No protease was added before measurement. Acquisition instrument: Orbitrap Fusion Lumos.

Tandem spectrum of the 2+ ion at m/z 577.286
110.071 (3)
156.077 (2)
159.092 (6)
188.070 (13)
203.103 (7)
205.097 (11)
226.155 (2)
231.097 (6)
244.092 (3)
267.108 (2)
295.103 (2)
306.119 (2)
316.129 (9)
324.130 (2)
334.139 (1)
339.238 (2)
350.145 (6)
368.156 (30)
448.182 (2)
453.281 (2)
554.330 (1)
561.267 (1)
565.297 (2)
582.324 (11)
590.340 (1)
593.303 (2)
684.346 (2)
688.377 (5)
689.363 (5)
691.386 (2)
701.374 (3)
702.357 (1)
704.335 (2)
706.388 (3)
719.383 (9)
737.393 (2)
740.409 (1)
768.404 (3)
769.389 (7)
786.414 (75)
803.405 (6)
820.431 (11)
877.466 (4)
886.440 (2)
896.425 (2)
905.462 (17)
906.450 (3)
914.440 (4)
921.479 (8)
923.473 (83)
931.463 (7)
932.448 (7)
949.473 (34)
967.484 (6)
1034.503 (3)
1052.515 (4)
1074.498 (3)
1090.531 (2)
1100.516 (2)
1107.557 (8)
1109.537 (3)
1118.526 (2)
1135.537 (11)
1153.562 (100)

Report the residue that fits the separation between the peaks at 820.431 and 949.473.
The step is 129.042; glutamate (E) has residue mass 129.043 and matches it.

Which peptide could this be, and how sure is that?
TEHPKINEW (confidence 0.99)

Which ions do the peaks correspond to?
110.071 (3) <Imm-H>
156.077 (2) <unassigned>
159.092 (6) <Imm-W>
188.070 (13) <unassigned>
203.103 (7) <a2>
205.097 (11) <y1>
226.155 (2) <internal PK>
231.097 (6) <b2>
244.092 (3) <internal NE>
267.108 (2) <internal EH>
295.103 (2) <unassigned>
306.119 (2) <unassigned>
316.129 (9) <y2-H2O>
324.130 (2) <unassigned>
334.139 (1) <y2>
339.238 (2) <internal PKI>
350.145 (6) <b3-H2O>
368.156 (30) <b3>
448.182 (2) <y3>
453.281 (2) <internal PKIN>
554.330 (1) <unassigned>
561.267 (1) <y4>
565.297 (2) <unassigned>
582.324 (11) <internal PKINE>
590.340 (1) <unassigned>
593.303 (2) <b5>
684.346 (2) <unassigned>
688.377 (5) <b6-H2O>
689.363 (5) <y5>
691.386 (2) <unassigned>
701.374 (3) <unassigned>
702.357 (1) <unassigned>
704.335 (2) <unassigned>
706.388 (3) <b6>
719.383 (9) <unassigned>
737.393 (2) <unassigned>
740.409 (1) <unassigned>
768.404 (3) <y6-H2O>
769.389 (7) <y6-NH3>
786.414 (75) <y6>
803.405 (6) <b7-NH3>
820.431 (11) <b7>
877.466 (4) <unassigned>
886.440 (2) <unassigned>
896.425 (2) <unassigned>
905.462 (17) <y7-H2O>
906.450 (3) <y7-NH3>
914.440 (4) <unassigned>
921.479 (8) <a8>
923.473 (83) <y7>
931.463 (7) <b8-H2O>
932.448 (7) <b8-NH3>
949.473 (34) <b8>
967.484 (6) <unassigned>
1034.503 (3) <y8-H2O>
1052.515 (4) <y8>
1074.498 (3) <unassigned>
1090.531 (2) <unassigned>
1100.516 (2) <unassigned>
1107.557 (8) <unassigned>
1109.537 (3) <unassigned>
1118.526 (2) <unassigned>
1135.537 (11) <unassigned>
1153.562 (100) <parent>